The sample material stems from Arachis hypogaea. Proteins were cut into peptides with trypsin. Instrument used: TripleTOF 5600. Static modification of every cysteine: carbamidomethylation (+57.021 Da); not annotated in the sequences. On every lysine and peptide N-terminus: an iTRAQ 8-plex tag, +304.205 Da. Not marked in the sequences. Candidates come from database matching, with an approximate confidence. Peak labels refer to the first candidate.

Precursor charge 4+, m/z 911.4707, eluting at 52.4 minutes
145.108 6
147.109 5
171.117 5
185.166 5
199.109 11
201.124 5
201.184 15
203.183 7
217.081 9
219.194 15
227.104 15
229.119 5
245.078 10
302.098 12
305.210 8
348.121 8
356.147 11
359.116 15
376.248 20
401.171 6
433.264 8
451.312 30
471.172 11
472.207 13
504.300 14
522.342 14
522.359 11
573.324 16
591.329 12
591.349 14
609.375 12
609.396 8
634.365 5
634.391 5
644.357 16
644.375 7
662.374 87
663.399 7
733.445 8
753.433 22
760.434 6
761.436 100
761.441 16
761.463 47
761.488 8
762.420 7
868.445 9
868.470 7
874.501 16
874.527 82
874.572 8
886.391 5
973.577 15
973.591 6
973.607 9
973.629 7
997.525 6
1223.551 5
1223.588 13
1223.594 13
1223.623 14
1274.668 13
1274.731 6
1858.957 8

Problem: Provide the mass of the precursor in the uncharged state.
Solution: The value is 3641.854 Da, the product of (m/z − 1.00728) and 4.

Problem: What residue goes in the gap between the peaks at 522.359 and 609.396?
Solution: With a residue mass of 87.032, serine (S) matches the gap of 87.037.

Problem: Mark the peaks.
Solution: 451.312 is y1; 522.359 is y2; 609.396 is y3; 753.433 is y5; 868.470 is y6; 997.525 is y7; 1223.594 is y9; 376.248 is b1; 433.264 is b2; 504.300 is b3; 591.349 is b4; 662.374 is b5; 761.441 is b6; 874.527 is b7; 973.591 is b8; 1274.668 is b11; 1858.957 is b16; 573.324 is b4-H2O; 644.375 is b5-H2O; 733.445 is a6; 217.081 is internal DT; 302.098 is internal ADD; 348.121 is internal TMD; 359.116 is internal DEN; 471.172 is internal PEED; 305.210 is tag ion

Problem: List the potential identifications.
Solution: AGASAVLVADDIDENLITMDTPEEDGSSAK (near certain)

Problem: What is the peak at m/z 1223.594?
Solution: m/z 1223.594 is labelled y9, which refers to the last 9 residues (PEEDGSSAK), charge 1+.

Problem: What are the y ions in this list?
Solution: y1, y2, y3, y5, y6, y7 and y9.

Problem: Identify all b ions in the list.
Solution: b1, b2, b3, b4, b5, b6, b7, b8, b11 and b16.

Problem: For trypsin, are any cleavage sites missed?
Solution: The peptide contains none.